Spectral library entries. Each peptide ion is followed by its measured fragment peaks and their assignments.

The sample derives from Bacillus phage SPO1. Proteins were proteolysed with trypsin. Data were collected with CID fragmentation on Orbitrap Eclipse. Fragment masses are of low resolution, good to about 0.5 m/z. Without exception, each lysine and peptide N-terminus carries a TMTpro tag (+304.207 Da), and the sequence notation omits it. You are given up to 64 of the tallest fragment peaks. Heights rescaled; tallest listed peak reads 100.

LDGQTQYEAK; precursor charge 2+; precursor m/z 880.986
(418.25, 13.49)
(451.33, 12.07)
(490.55, 11.82)
(522.14, 29.57) "y2"
(533.19, 86.96) "b2"
(548.12, 7.91)
(561.30, 23.50)
(574.25, 7.84)
(622.52, 19.04)
(642.86, 15.32)
(649.55, 11.60)
(651.12, 24.28) "y3"
(651.96, 13.06) "y3 iso1"
(652.50, 9.05)
(693.42, 15.89)
(706.34, 15.81)
(717.89, 21.39)
(746.06, 7.97)
(766.41, 8.55)
(782.38, 7.87)
(813.11, 10.24)
(813.82, 15.64)
(827.20, 11.84)
(838.30, 9.84)
(848.24, 8.78)
(849.77, 7.95)
(863.19, 23.32)
(863.81, 11.35)
(871.88, 45.26) "prec-H2O²⁺"
(924.23, 9.38)
(929.10, 8.81)
(1043.34, 41.04) "y6"
(1110.39, 38.48) "b7"
(1111.42, 7.98) "b7 iso1"
(1134.33, 9.83)
(1165.89, 9.10)
(1226.08, 8.59)
(1228.41, 100.00) "y8"
(1229.40, 27.39) "y8 iso1"
(1230.23, 13.33)
(1239.28, 58.01) "b8"
(1239.97, 10.31)
(1242.26, 10.11)
(1310.40, 54.15) "b9"
(1343.43, 22.31) "y9"
(1344.27, 10.73) "y9 iso1"
(1345.34, 15.44)
(1373.23, 10.83)
(1456.55, 7.97)
(1531.59, 19.78)
(1532.39, 9.59)
(1588.59, 27.15)
(1589.13, 14.77)
(1589.56, 13.56)
(1599.53, 20.52)
(1600.58, 40.06)
(1601.35, 22.18)
(1602.65, 7.89)
(1603.57, 43.90)
(1604.54, 26.51)
(1605.51, 53.47)
(1606.49, 51.61)
(1607.38, 14.94)
(1678.25, 8.03)
Estimated confidence: 0.98

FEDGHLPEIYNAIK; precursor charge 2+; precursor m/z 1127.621
(345.03, 11.23)
(451.17, 34.69) "y1"
(452.30, 18.25)
(453.02, 11.00)
(635.01, 19.04) "y3"
(672.34, 11.33)
(695.94, 69.48) "b3"
(697.00, 40.33) "b3 iso1"
(753.91, 11.46)
(788.22, 15.67)
(879.83, 14.79)
(890.07, 53.17) "b5"
(891.42, 25.17)
(910.63, 11.70)
(912.10, 29.59)
(913.56, 12.01)
(926.78, 17.77)
(963.87, 11.02)
(988.22, 17.81)
(996.20, 12.30)
(1003.24, 41.63) "b6"
(1003.98, 75.73)
(1004.87, 20.64)
(1011.41, 13.02)
(1012.42, 13.70)
(1022.25, 17.11)
(1025.77, 28.00)
(1047.64, 14.47)
(1053.09, 12.19)
(1066.29, 11.15)
(1069.55, 11.04)
(1092.22, 21.50)
(1096.15, 21.57)
(1103.78, 15.11)
(1106.17, 11.68)
(1106.55, 15.52)
(1110.33, 17.90)
(1230.11, 26.88)
(1251.26, 99.22) "y8"
(1252.33, 100.00)
(1253.40, 28.74)
(1256.94, 11.10)
(1342.37, 11.09) "b9"
(1343.23, 17.93)
(1352.44, 20.89)
(1366.30, 34.96)
(1466.58, 14.50)
(1471.72, 11.78)
(1501.30, 19.76)
(1502.24, 15.42)
(1524.49, 20.23)
(1552.19, 13.05)
(1558.34, 17.55)
(1559.43, 74.71)
(1560.37, 32.10)
(1577.34, 14.90)
(1585.38, 11.57)
(1620.33, 26.66)
(1621.35, 21.14)
(1635.40, 11.15)
(1675.27, 20.70)
(1691.60, 12.47)
(1804.35, 85.16)
(1805.57, 12.56)
Estimated confidence: 0.99

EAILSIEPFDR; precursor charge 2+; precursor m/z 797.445
(379.54, 20.86) "y6-H2O²⁺"
(406.12, 7.33) "a1"
(434.09, 21.79) "b1"
(451.24, 8.33)
(505.03, 22.91) "b2"
(507.99, 5.56)
(517.01, 26.59) "y4-NH3"
(518.09, 6.73) "y4-NH3 iso1"
(534.19, 93.31) "y4"
(581.92, 8.36)
(589.95, 5.89) "a3"
(618.08, 42.80) "b3"
(637.59, 6.60)
(663.13, 6.09) "y5"
(704.14, 5.69)
(708.85, 5.85)
(714.12, 8.38)
(731.14, 46.07) "b4"
(732.65, 16.00)
(757.95, 38.75)
(758.89, 6.53)
(767.01, 12.02)
(772.51, 6.49)
(775.06, 11.71)
(776.47, 15.17)
(778.70, 6.32)
(781.86, 5.72)
(784.92, 6.60)
(788.17, 6.93) "prec-H2O²⁺"
(788.80, 12.71)
(808.10, 10.61)
(817.86, 7.35)
(821.94, 9.94)
(859.82, 6.03)
(863.22, 21.18) "y7"
(913.12, 13.49)
(913.77, 11.86)
(928.69, 7.81)
(931.35, 5.78) "b6"
(933.31, 7.67)
(955.87, 5.79)
(976.01, 25.34)
(976.96, 10.85)
(978.07, 6.57)
(1034.39, 27.20)
(1060.26, 100.00) "b7"
(1061.31, 30.98) "b7 iso1"
(1089.21, 14.86) "y9"
(1090.29, 5.62) "y9 iso1"
(1160.25, 30.22) "y10"
(1161.19, 14.88) "y10 iso1"
(1419.44, 32.25) "b10"
(1420.38, 19.14) "b10 iso1"
(1421.37, 7.18)
(1432.12, 9.64)
(1433.30, 23.07)
(1434.16, 35.69)
(1435.23, 27.10)
(1436.31, 26.10)
(1437.32, 31.23)
(1438.29, 52.39)
(1439.46, 37.79)
(1440.30, 9.95)
(1440.84, 7.18)
Estimated confidence: 0.99

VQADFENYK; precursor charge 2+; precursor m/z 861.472
(376.06, 14.49) "a1"
(404.16, 58.64) "b1"
(405.27, 13.32) "b1 iso1"
(451.20, 49.44) "y1"
(451.68, 13.38)
(452.29, 17.74)
(532.15, 25.42) "b2"
(532.93, 18.19)
(570.87, 16.94)
(581.95, 12.94)
(603.16, 23.14) "b3"
(604.28, 12.45)
(614.01, 26.42) "y2"
(615.28, 13.06)
(620.97, 18.08)
(650.07, 13.85)
(659.17, 32.79)
(680.80, 35.35)
(696.32, 19.74)
(701.16, 12.37) "b4-NH3"
(718.11, 75.39) "b4"
(719.14, 46.31)
(728.16, 29.39) "y3"
(729.09, 14.61) "y3 iso1"
(740.92, 24.76)
(763.17, 12.92)
(818.84, 14.03)
(828.08, 21.08)
(836.16, 14.82)
(839.99, 30.66)
(843.64, 13.20)
(852.95, 25.20)
(928.54, 26.44)
(1004.25, 30.47) "y5"
(1005.09, 57.81)
(1005.63, 38.13)
(1006.41, 21.40)
(1007.81, 12.27)
(1096.22, 32.42)
(1109.17, 32.08)
(1118.98, 14.20)
(1120.18, 27.95)
(1191.71, 13.05)
(1271.24, 12.50) "b8"
(1272.20, 35.52)
(1301.16, 15.16)
(1302.41, 28.56)
(1318.31, 19.58) "y8"
(1319.36, 62.11)
(1418.31, 13.40)
(1493.36, 29.27)
(1494.21, 14.43)
(1549.33, 12.23)
(1550.47, 27.47)
(1561.50, 28.03)
(1562.31, 51.22)
(1562.89, 18.09)
(1563.59, 38.94)
(1564.44, 32.57)
(1565.33, 64.75)
(1566.23, 54.25)
(1567.39, 100.00)
(1568.43, 65.19)
(1569.12, 12.29)
Estimated confidence: 0.98

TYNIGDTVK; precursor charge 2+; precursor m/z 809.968
(305.00, 3.94)
(362.18, 3.61)
(388.18, 4.79)
(406.18, 12.76) "b1"
(450.04, 2.56)
(450.70, 6.65)
(451.14, 50.98) "y1"
(452.07, 6.50) "y1 iso1"
(550.24, 11.90) "y2"
(551.12, 5.04)
(569.16, 10.97) "b2"
(633.13, 2.81) "y3-H2O"
(651.18, 96.97) "y3"
(652.13, 9.41) "y3 iso1"
(657.62, 4.12)
(683.17, 30.81) "b3"
(684.13, 2.40) "b3 iso1"
(766.18, 10.05) "y4"
(768.41, 10.05)
(779.25, 3.05) "b4-NH3"
(787.83, 12.48)
(792.09, 4.34)
(796.23, 30.35) "b4"
(797.23, 6.27) "b4 iso1"
(800.92, 37.26) "prec-H2O²⁺"
(823.20, 38.35) "y5"
(853.25, 7.46) "b5"
(936.43, 18.62) "y6"
(968.38, 100.00) "b6"
(1025.40, 2.44)
(1050.41, 16.80) "y7"
(1051.50, 4.28)
(1069.43, 20.20) "b7"
(1124.40, 3.79)
(1150.33, 12.81) "b8-H2O"
(1151.30, 5.29)
(1168.27, 26.59) "b8"
(1168.85, 4.64)
(1169.50, 8.67)
(1213.62, 27.20) "y8"
(1314.49, 9.01)
(1315.30, 2.58)
(1386.52, 3.92)
(1387.43, 4.74)
(1389.51, 16.28)
(1390.44, 2.44)
(1440.47, 4.79)
(1441.49, 2.58)
(1442.46, 2.88)
(1443.50, 3.12)
(1444.48, 3.97)
(1445.56, 3.52)
(1446.42, 4.98)
(1447.48, 2.67)
(1457.55, 11.49)
(1458.53, 46.36)
(1459.53, 22.77)
(1460.52, 18.65)
(1461.55, 35.38)
(1462.58, 34.77)
(1463.53, 52.93)
(1464.52, 36.99)
(1465.09, 4.15)
(1465.72, 7.97)
Estimated confidence: 0.99